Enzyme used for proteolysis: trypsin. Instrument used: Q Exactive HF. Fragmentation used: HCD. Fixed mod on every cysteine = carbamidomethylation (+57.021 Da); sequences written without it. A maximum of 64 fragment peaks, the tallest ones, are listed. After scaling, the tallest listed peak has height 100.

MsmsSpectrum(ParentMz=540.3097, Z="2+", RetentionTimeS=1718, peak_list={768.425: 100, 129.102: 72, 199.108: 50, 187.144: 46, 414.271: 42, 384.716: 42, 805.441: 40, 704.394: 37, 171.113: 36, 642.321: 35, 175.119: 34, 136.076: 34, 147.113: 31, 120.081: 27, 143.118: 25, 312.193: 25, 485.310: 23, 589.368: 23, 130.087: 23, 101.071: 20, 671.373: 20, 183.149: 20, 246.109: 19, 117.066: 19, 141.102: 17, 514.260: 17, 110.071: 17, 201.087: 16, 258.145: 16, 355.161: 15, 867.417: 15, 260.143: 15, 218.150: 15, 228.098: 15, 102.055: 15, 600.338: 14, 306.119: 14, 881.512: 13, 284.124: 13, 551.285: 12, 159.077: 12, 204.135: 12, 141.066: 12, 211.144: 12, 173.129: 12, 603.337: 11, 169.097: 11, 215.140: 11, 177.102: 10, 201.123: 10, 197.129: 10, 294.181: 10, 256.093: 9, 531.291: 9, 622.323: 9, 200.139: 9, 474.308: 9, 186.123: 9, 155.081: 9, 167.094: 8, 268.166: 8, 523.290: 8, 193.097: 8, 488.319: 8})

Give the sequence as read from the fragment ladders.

The precursor sits at m/z 540.3097 with charge 2+, so the neutral mass is 1078.605 Da.

The y ions, taken from the C-terminus, build up from water plus a proton (19.018):
y1 147.113: +128.095 = K
y2 218.150: +71.037 = A
y4 414.271: +196.121 = a gap consistent with P + V
y5 485.310: +71.039 = A
y6 600.338: +115.028 = D
y7 671.373: +71.035 = A
y8 768.425: +97.052 = P
y9 881.512: +113.087 = L/I
Last y ion to whole peptide (MH+): 198.10 = a gap consistent with P + T

Beginning at a proton (1.007), read the b ions from the N-terminus:
b2 199.108: +198.101 = a gap consistent with P + T
b3 312.193: +113.085 = L/I

Partial sequence: <gap 198.101>LPADA<gap 196.121>AK. L = Leu or Ile.

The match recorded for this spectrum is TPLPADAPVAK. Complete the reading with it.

Gap 198.101 -> TP (198.100)
Gap 196.121 -> PV (196.121)
Its calculated mass is 1078.602 Da, and the precursor gives 1078.605.

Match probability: 0.99
Labelled peaks:
147.11	y1
218.15	y2
414.27	y4
485.31	y5
600.34	y6
671.37	y7
768.43	y8
384.72	y8++
881.51	y9
199.11	b2
312.19	b3
129.10	y1-H2O
130.09	y1-NH3
200.14	y2-H2O
201.12	y2-NH3
294.18	b3-H2O
171.11	a2
268.17	int. APV
284.12	int. PAD
355.16	int. PADA
551.29	int. PADAPV